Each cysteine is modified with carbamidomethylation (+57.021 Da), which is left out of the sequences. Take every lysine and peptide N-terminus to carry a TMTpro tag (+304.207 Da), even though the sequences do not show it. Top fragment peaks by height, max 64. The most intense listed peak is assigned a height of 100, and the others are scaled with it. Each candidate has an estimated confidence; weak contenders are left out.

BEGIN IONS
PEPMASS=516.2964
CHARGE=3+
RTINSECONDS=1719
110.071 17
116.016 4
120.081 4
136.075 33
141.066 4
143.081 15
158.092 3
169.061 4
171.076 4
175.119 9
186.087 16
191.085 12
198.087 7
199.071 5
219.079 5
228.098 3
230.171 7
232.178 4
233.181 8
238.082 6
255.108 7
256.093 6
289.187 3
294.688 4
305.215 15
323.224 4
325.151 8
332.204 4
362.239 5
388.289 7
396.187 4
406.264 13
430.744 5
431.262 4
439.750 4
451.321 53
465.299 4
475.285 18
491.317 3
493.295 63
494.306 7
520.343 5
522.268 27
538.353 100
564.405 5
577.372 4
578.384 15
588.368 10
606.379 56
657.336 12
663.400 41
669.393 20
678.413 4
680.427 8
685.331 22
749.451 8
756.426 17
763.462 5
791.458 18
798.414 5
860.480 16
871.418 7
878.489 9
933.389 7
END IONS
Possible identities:
  TSLGQSMSK	firm
Modified residues: only the fixed ones | Elemental formula: C53[13C]14H117N13[15N]4O21S | Precursor mass error: -0.5 ppm | Backbone bonds with an ion: 8 of 8 | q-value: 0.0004 | Taxon: Homo sapiens | Neutral mass: 1545.867 Da | Order not fixed by the main ion series: none
What each peak is: [(451.321, "y1 +K"), (538.353, "y2 +S"), (669.393, "y3 +M"), (756.426, "y4 +S"), (406.264, "b1 +T"), (493.295, "b2 +S"), (606.379, "b3 +L"), (663.400, "b4 +G"), (791.458, "b5 +Q"), (878.489, "b6 +S"), (520.343, "y2-H2O"), (475.285, "b2-H2O"), (588.368, "b3-H2O"), (860.480, "b6-H2O"), (465.299, "a2"), (578.384, "a3"), (763.462, "a5"), (158.092, "internal GQ-CO"), (186.087, "internal GQ"), (191.085, "internal SM-CO"), (219.079, "internal SM"), (305.215, "tag ion")]

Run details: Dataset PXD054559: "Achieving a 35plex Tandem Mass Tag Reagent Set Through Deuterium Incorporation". Sample origin: Homo sapiens. Sample details: material: cells. Protease for the digest: trypsin. Fragmentation by HCD.